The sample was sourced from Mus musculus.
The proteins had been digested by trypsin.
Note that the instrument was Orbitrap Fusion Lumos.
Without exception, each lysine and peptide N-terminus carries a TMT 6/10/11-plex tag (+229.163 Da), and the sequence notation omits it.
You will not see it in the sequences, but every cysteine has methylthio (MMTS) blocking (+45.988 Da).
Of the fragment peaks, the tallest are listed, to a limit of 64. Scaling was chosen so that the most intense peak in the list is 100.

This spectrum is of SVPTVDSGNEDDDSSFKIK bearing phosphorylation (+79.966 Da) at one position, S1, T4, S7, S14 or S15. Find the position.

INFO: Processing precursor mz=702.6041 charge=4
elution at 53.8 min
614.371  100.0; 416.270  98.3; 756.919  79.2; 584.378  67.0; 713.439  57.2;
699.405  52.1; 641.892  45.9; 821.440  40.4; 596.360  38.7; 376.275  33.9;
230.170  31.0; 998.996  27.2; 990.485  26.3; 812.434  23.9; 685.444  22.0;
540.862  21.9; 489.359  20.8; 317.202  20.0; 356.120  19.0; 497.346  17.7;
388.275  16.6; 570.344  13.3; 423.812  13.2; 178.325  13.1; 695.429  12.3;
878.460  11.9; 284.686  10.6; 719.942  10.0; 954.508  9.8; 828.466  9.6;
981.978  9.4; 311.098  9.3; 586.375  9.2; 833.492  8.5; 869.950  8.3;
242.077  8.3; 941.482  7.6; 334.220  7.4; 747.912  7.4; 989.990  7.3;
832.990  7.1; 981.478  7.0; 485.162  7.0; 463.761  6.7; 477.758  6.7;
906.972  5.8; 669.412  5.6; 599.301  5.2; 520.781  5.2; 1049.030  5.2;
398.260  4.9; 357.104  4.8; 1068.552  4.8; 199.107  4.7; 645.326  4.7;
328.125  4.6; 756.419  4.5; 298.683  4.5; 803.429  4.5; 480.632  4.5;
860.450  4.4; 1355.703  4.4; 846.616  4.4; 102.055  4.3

The residue carrying it is S7: SVPTVDS(+79.97)GNEDDDSSFKIK. The modification must be on S7, not on T4, to fit b4+ at 614.371, b5+ at 713.439 and b6+ at 828.466. b2+ at 416.270, b4+ at 614.371 and b5+ at 713.439 can be explained by S7 but not by S1. ion(s): y6++ at 584.378, y8++ at 699.405 and y9++ at 756.919 | fits: S7 | does not fit: S14.

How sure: 99%
Explained peaks: 102.055 (imm(E)); 199.107 (internal PT); 230.170 (cleaved tag); 317.202 (b1+); 376.275 (y1+); 388.275 (a2+); 398.260 (b2-H2O+); 416.270 (b2+); 423.812 (y3++); 489.359 (y2+); 497.346 (y4++); 540.862 (y5++); 584.378 (y6++); 586.375 (a4+); 596.360 (b4-H2O+); 614.371 (b4+); 641.892 (y7++); 685.444 (a5+); 695.429 (b5-H2O+); 699.405 (y8++); 713.439 (b5+); 747.912 (y9-H2O++); 756.919 (y9++); 812.434 (y10-H2O++); 821.440 (y10++); 828.466 (b6+); 846.616 (y3+); 869.950 (y11-NH3++); 878.460 (y11++); 906.972 (y12++); 941.482 (y13-H3PO4++); 954.508 (b8-H3PO4+); 998.996 (y14-H3PO4++); 1068.552 (b9-H3PO4+)